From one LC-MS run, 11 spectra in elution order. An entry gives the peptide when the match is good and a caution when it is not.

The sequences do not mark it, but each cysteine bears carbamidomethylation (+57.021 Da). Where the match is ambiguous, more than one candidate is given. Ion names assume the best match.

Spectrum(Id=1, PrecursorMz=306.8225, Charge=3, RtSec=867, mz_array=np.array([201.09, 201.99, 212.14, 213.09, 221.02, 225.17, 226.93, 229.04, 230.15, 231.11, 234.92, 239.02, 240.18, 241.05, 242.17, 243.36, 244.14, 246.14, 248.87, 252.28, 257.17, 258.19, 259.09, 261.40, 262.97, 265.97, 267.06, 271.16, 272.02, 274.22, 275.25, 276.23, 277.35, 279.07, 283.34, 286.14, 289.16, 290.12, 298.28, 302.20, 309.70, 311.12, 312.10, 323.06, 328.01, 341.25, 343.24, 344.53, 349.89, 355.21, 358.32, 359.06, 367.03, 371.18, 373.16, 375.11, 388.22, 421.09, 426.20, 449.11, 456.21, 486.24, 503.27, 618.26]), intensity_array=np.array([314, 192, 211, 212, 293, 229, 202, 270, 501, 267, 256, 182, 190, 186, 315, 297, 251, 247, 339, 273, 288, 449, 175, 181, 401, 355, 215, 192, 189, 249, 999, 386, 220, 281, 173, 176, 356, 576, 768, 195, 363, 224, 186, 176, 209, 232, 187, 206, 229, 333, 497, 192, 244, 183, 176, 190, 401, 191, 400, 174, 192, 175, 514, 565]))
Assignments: y4 2+ at 252.28; y2-H2O or b5-H2O 2+ at 257.17; b5 2+ at 265.97; y2 at 275.25; y5 2+ at 309.70; y3 at 388.22; y4 at 503.27; y5 at 618.26
Sequences that fit: {"DANDDLKK": "near certain, 98%"}
PTMs: none; Precursor error: +0.3 ppm; Bonds covered: 4 of 7; Measured neutral mass: 917.446 Da

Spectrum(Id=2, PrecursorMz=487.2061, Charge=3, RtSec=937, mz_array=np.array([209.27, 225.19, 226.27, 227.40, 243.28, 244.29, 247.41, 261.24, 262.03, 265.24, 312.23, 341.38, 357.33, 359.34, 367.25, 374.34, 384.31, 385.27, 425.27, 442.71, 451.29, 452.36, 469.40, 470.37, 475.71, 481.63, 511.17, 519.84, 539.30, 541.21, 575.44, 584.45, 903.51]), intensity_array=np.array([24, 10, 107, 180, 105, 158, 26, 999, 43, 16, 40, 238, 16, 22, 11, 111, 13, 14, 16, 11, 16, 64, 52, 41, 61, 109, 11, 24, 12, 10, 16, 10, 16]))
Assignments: y2 at 312.23; b7-H2O 2+ at 452.36; precursor-H2O 3+ at 481.63; y8 2+ at 519.84
Sequences that fit: {"EYEHSCDNLHR": "very likely, 90%"}
PTMs: only the fixed ones; Precursor error: +1.3 ppm; Bonds covered: 2 of 10; Measured neutral mass: 1458.596 Da

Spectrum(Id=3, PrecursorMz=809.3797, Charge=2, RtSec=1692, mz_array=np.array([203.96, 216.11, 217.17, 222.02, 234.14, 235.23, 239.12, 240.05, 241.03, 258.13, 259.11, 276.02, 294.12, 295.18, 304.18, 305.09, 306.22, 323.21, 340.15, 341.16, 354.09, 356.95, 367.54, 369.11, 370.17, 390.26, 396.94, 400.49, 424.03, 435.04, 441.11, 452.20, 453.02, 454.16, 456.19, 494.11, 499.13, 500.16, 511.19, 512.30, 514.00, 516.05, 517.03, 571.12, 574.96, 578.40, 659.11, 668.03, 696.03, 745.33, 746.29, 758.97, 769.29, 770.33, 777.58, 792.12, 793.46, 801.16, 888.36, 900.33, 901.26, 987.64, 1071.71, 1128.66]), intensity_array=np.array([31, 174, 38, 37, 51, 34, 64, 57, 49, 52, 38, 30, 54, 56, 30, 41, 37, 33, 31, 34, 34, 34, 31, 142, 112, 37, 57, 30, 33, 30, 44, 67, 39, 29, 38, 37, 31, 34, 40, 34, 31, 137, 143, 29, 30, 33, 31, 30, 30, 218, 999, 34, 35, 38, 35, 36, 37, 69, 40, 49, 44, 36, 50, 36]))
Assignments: b2 or y2-H2O at 216.11; y2 at 234.14; b4 at 390.26; y4 at 511.19; y6-NH3 at 769.29; y7 at 900.33
Sequences that fit: {"SQSSTGGINQFNYSK": "very likely, 90%"}
PTMs: none; Precursor error: +1.1 ppm; Bonds covered: 4 of 14; Measured neutral mass: 1616.745 Da

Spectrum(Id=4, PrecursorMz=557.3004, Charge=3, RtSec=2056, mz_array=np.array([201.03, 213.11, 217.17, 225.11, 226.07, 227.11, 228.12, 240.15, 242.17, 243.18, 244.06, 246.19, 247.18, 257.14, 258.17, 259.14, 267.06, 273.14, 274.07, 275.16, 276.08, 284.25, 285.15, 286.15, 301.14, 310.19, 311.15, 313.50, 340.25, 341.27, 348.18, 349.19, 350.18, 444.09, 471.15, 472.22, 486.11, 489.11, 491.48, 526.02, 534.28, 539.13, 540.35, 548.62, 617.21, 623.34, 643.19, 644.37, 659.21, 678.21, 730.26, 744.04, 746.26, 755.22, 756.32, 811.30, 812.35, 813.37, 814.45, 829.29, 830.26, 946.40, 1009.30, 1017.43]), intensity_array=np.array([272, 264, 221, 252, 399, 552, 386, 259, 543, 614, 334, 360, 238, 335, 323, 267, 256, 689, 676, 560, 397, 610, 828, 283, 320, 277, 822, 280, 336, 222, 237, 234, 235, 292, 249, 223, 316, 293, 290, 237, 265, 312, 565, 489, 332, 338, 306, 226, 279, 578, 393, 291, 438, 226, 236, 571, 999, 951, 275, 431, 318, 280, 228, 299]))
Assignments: b3-H2O at 225.11; b3 at 243.18; y2 at 246.19; y4 at 489.11; b11-H2O 2+ at 526.02; y6 at 659.21; y7 at 746.26
Sequences that fit: {"ANGILVNQNSGIQDVK": "very likely, 90%"}
PTMs: none; Precursor error: -0.1 ppm; Bonds covered: 5 of 15; Measured neutral mass: 1668.879 Da

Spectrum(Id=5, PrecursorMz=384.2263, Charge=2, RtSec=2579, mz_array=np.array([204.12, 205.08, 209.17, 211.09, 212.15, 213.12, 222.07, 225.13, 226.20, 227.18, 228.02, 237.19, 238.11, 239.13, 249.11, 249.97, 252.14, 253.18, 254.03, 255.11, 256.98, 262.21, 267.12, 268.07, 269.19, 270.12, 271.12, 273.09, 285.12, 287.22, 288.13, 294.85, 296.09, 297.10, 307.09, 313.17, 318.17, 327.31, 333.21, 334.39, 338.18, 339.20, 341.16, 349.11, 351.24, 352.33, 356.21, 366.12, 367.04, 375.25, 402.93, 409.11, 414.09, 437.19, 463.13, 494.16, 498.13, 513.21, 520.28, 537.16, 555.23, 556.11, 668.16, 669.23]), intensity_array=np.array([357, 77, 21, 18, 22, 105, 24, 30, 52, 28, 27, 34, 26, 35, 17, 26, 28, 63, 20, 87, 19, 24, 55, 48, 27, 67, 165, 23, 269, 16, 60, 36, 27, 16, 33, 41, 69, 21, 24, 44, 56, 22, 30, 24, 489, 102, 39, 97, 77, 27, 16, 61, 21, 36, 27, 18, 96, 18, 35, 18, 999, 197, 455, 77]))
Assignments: y2 at 204.12; b2 at 213.12; b3-H2O at 252.14; b3 at 270.12; y3 at 351.24; y3 isotope at 352.33; y4 at 498.13; y5 at 555.23; y5 isotope at 556.11; y6 at 668.16; y6 isotope at 669.23
Sequences that fit: {"VLGFFGK": "near certain, 98%"}
PTMs: none; Precursor error: +0.4 ppm; Bonds covered: 5 of 6; Measured neutral mass: 766.438 Da

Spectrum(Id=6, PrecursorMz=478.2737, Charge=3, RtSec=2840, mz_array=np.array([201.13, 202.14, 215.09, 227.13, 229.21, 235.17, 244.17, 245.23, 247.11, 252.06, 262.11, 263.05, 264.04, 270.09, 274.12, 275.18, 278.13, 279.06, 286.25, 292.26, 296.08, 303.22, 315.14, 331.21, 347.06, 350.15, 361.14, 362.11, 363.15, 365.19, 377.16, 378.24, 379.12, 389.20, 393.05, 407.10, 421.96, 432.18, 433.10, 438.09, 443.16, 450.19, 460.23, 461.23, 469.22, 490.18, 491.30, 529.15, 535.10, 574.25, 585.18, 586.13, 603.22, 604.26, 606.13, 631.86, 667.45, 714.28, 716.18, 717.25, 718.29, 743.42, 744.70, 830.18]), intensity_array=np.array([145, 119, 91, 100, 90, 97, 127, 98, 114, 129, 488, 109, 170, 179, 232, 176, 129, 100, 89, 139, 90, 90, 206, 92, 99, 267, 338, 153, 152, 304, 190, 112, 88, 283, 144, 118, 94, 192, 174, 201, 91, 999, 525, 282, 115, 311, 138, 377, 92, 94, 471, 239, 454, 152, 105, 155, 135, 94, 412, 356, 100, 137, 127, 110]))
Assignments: b3 at 286.25; b9 2+ at 450.19; y8 2+ at 460.23; y10 2+ at 574.25; y11 2+ at 631.86; y12 2+ at 667.45; b7 at 714.28
Sequences that fit: {"VADVEEALAFIKK": "very likely, 90%"}
PTMs: none; Precursor error: +1.4 ppm; Bonds covered: 6 of 12; Measured neutral mass: 1431.799 Da

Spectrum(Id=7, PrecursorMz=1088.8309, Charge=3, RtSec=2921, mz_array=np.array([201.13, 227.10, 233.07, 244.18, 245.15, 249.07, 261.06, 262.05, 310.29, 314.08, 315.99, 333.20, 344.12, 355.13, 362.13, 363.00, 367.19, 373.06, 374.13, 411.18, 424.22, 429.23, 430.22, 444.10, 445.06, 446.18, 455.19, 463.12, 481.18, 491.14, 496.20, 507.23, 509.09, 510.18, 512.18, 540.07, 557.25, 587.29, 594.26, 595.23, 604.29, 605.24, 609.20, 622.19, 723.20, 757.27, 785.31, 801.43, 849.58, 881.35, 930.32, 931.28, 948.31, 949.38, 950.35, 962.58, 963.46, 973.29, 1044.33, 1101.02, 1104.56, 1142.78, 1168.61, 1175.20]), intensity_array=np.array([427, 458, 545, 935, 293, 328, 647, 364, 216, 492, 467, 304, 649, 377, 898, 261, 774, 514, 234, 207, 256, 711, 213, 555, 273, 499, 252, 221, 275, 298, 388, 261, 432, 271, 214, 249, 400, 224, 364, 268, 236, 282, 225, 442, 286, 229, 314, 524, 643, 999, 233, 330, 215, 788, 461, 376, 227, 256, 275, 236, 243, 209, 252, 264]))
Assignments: y2 at 310.29; b3 at 314.08; y6 2+ at 362.13; y3 at 367.19; b4-H2O at 411.18; b4 at 429.23; b4 isotope at 430.22; y4 at 496.20; b5 at 557.25; y5 at 609.20; y6 at 723.20; b13 2+ at 801.43; b14-H2O 2+ at 849.58; y15 2+ at 881.35; y8 at 949.38; y8 isotope at 950.35; y16 2+ at 962.58; y17 2+ at 1044.33
Sequences that fit: {"IAEDQPYTFLYYPNNHM[Oxidation]AMPENLEGYK": "toss-up, 50%", "IAEDQPYTFLYYPNNHMAM[Oxidation]PENLEGYK": "toss-up, 40%"}
Same sequence; the site is what is uncertain.
Measured neutral mass: 3263.471 Da

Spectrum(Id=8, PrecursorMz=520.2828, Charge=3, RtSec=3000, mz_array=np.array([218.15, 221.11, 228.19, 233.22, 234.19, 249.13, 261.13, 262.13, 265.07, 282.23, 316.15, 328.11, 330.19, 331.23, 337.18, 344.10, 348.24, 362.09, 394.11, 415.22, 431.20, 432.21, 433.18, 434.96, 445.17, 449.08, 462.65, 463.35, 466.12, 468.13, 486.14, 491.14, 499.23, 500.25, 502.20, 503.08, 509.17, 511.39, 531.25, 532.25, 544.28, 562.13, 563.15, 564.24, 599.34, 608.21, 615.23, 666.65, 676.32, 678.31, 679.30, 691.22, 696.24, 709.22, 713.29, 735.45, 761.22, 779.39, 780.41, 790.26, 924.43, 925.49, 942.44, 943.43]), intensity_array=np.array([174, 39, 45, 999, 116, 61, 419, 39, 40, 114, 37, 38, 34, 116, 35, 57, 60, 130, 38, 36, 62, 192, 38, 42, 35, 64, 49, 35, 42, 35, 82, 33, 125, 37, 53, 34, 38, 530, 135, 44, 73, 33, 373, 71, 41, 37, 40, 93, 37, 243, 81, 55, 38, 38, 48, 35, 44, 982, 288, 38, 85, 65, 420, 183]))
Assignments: y5 2+ at 282.23; y4 at 466.12; b10 2+ at 499.23; y10 2+ at 531.25; y5 at 563.15; y5 isotope at 564.24; y6 at 676.32; y7 at 790.26
Sequences that fit: {"GLPVMSAINLPAM[Oxidation]TK": "likely, 75%", "another sequence or form": "long shot, 25%"}
Measured neutral mass: 1557.827 Da

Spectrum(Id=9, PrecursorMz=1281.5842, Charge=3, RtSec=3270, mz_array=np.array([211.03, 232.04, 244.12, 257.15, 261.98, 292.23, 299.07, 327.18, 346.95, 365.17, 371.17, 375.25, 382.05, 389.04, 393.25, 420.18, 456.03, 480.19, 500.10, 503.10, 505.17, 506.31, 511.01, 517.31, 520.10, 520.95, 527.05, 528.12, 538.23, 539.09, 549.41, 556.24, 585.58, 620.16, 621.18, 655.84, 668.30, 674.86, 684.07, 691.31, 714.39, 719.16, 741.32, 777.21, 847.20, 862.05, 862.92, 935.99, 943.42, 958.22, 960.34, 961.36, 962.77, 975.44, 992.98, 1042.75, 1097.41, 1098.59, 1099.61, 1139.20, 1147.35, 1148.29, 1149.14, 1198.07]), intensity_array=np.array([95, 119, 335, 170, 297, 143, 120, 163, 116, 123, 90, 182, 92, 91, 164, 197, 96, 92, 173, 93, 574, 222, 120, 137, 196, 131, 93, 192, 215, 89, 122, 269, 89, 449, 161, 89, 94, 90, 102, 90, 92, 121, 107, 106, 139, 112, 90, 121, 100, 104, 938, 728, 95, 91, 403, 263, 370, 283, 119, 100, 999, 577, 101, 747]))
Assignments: y2 at 232.04; b3-H2O at 244.12; b3 at 261.98; b4 at 393.25; y4 at 505.17; y4 isotope at 506.31; b5-H2O at 538.23; b5-H2O isotope at 539.09; y9 2+ at 549.41; b5 at 556.24; y5 at 620.16; y5 isotope at 621.18; b6 at 719.16; b7 at 847.20; y15 2+ at 862.05; y8-NH3 at 943.42; b8-NH3 at 958.22; y8 at 960.34; y8 isotope at 961.36; b8 at 975.44; y9 at 1097.41; y20 2+ at 1147.35; y21 2+ at 1198.07
Sequences that fit: {"SSSMYYQQMELTTPIVNFNGAFVHHPQDDSWGR": "near certain, 99%"}
PTMs: none; Precursor error: +1.4 ppm; Bonds covered: 14 of 32; Measured neutral mass: 3841.731 Da

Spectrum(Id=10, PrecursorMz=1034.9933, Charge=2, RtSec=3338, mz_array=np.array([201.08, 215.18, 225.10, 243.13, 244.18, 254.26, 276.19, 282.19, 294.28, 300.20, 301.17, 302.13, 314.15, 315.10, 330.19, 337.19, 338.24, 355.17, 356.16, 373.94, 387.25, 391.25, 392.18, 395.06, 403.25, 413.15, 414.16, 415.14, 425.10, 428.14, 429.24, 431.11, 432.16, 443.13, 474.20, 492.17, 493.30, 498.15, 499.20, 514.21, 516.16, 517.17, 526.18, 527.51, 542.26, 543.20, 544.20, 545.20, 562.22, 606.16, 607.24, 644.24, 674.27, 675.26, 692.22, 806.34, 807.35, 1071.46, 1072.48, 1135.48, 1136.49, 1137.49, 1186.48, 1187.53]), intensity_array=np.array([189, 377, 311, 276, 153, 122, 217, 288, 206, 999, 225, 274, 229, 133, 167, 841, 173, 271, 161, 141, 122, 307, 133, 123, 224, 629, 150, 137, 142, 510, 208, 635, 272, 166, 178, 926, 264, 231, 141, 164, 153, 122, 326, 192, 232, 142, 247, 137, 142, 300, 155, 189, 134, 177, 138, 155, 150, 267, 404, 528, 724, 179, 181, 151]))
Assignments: a2 at 215.18; b2-H2O at 225.10; b2 at 243.13; b3 at 300.20; y3 at 395.06; b4-H2O at 413.15; b4-H2O isotope at 414.16; b4 at 431.11; y4-H2O at 474.20; y4 at 492.17; y4 isotope at 493.30; a5 at 516.16; b5-H2O at 526.18; b5 at 544.20; y5 at 606.16; y5 isotope at 607.24; y7 at 806.34; y10 at 1135.48
Sequences that fit: {"EIGMIFQDPMTSLNPTM[Oxidation]K": "near certain, 99%"}
PTMs: oxidation on M17; Precursor error: +2.0 ppm; Bonds covered: 9 of 17; Measured neutral mass: 2067.972 Da

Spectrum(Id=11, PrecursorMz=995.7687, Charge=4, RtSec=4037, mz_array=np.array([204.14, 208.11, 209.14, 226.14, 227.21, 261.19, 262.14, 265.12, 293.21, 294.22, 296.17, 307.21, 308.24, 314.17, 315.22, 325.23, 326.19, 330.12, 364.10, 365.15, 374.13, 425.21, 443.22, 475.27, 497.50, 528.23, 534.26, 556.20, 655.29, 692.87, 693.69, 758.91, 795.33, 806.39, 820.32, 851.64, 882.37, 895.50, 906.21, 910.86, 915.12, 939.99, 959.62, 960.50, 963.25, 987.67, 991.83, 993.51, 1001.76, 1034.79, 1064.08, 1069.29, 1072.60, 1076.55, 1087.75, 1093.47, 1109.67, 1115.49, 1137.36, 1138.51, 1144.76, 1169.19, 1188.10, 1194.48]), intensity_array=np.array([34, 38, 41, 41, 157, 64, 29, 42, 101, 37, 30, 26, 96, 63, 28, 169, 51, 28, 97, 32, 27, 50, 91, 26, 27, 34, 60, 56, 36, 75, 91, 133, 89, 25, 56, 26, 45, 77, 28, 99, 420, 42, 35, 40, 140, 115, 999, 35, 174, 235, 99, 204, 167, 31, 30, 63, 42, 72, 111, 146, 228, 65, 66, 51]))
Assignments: y2 at 204.14; b2-H2O at 208.11; b2-NH3 at 209.14; b2 at 226.14; y3 at 261.19; b3-H2O at 307.21; b3-NH3 at 308.24; b3 at 325.23; y4 at 374.13; y5 at 475.27; b5-NH3 at 534.26; y15 2+ at 795.33; y8 at 806.39; y16 2+ at 851.64; y18 2+ at 959.62; y27 3+ at 963.25; b18-H2O 2+ at 987.67; b10-H2O at 1076.55; y21 2+ at 1137.36
Sequences that fit: {"QPVPESEIVDNEADALHFAESIGFPVIIRPAYTLGGK": "very likely, 90%"}
PTMs: none; Precursor error: +2.2 ppm; Bonds covered: 12 of 36; Measured neutral mass: 3979.046 Da

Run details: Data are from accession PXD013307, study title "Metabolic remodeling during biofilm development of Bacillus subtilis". Material from Bacillus subtilis subsp. subtilis NCIB 3610 = ATCC 6051 = DSM 10 was analysed. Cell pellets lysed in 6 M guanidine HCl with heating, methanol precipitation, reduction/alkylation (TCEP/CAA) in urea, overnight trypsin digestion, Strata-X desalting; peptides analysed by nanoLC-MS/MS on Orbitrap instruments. Recorded for this sample: strain: NCIB 3610; material: pellicle biofilm cells; time: 32 h. Proteolytic enzyme: trypsin. Fragmentation by HCD. Fragments were measured at unit resolution, so match them within 0.5 m/z.